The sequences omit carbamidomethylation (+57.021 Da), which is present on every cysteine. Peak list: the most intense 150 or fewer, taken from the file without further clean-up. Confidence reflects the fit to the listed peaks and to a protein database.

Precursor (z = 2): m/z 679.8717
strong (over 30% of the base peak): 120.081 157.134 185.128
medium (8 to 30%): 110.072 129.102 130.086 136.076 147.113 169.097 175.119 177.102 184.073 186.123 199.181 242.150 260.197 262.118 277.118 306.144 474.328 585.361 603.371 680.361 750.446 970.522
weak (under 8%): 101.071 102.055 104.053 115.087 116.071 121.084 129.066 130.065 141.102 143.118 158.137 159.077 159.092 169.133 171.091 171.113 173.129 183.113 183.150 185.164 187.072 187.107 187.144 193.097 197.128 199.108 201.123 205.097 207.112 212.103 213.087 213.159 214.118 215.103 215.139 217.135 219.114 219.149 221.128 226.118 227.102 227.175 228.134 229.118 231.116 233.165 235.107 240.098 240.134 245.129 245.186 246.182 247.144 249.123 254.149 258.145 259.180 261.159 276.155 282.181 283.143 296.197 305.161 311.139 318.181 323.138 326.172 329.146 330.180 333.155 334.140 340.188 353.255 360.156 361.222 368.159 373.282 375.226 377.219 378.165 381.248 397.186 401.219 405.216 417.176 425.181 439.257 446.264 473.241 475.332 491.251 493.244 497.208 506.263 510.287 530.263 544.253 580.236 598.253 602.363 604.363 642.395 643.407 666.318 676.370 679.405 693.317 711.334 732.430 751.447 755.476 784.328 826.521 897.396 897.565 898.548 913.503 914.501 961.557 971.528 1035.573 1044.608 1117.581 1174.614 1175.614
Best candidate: AIGFGYFETLIK
Confidence in the match: firm
Competing matches: none found
Modified residues: none
Elemental formula: C67H99N13O17
Calculated mass: 1357.7282 Da
Error: +0.5 ppm
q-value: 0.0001
Organism: Neurospora crassa
Neutral mass: 1357.729 Da
Fragment ions:
mz,ion
102.06,imm(E)
120.08,imm(F)
121.08,imm(F) isotope
129.10,y1-H2O
130.09,y1-NH3
136.08,imm(Y)
143.12,IG-CO internal
147.11,y1
157.13,a2
158.14,a2 isotope
171.11,IG internal
177.10,GF-CO internal
185.13,b2
187.14,TL-CO internal
197.13,TL-H2O internal
199.18,LI-CO internal
205.10,GF internal
215.14,TL internal
227.18,LI internal
242.15,b3
249.12,FE-CO internal
260.20,y2
262.12,GFG internal
277.12,FE internal
283.14,YF-CO internal
311.14,YF internal
318.18,IGF internal
360.16,FET-H2O internal
368.16,FGY internal
373.28,y3
378.17,FET internal
425.18,GFGY internal
474.33,y4
475.33,y4 isotope
491.25,FETL internal
585.36,y5-H2O
603.37,y5
732.43,y6-H2O
750.45,y6
751.45,y6 isotope
913.50,y7
914.50,y7 isotope
970.52,y8
971.53,y8 isotope
1174.61,y10
1175.61,y10 isotope

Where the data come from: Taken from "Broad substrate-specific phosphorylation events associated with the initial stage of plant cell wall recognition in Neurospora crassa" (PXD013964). Source organism: Neurospora crassa. The proteins underwent trypsin digestion. Spectra were acquired on Q Exactive.